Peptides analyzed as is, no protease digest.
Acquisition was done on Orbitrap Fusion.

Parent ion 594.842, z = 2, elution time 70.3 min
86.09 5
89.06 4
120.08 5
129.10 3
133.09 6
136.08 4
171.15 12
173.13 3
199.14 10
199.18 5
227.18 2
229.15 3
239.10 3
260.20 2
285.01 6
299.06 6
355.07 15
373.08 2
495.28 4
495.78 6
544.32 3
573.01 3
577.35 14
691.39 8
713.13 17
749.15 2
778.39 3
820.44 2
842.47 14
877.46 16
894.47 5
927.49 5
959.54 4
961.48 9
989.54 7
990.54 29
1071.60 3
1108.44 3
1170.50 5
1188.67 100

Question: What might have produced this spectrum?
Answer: VVLGEFGVRNV
Match probability: 0.99

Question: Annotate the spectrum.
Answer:
120.08 immonium F
171.15 a2
199.14 b2
495.78 y9++
544.32 y5
691.39 y6
820.44 y7
877.46 y8
990.54 y9
1071.60 b10
1188.67 precursor